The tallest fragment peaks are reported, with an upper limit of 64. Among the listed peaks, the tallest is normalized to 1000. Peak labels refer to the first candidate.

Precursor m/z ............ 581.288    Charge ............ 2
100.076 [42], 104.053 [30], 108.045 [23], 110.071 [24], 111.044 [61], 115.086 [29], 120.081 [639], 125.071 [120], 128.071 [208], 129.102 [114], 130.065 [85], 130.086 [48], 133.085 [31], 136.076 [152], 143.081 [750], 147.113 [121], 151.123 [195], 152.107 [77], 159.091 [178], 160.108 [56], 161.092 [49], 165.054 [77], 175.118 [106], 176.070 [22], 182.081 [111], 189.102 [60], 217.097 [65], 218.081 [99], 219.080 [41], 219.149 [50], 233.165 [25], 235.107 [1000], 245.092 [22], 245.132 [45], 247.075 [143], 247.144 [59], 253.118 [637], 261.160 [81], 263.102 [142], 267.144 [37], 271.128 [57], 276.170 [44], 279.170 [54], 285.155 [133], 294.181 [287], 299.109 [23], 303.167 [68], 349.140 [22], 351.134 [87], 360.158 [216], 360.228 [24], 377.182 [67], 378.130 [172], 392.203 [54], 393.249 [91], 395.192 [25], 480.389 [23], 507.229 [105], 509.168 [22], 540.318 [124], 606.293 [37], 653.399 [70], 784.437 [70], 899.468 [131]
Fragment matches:
- 235.107: a2
- 120.081: imm(F)
- 294.181: y2
- 360.158: internal DMI
- 378.130: b3
- 263.102: b2
- 899.468: y7
- 540.318: y4
- 147.113: y1
- 129.102: y1-H2O
- 507.229: internal FDMI
- 393.249: y3
- 784.437: y6
- 653.399: y5
- 130.086: y1-NH3
- 276.170: y2-H2O
- 104.053: imm(M)
- 360.228: internal IFV
- 245.092: b2-H2O
- 509.168: b4
Best hit: N[Deamidated]FDMIFVFK, probability 0.99
Mods: deamidation on N1; Theoretical neutral mass: 1160.5576 Da; Matched intensity: 44%; Source protein: FACT complex subunit spt16 (dre4, Q8IRG6); Taxon: Drosophila melanogaster; Residues whose order the peaks leave open: N1-F2

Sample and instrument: The origin of the sample is Drosophila melanogaster. Cleavage enzyme: trypsin. Fragmentation by HCD; spectra measured on Q Exactive.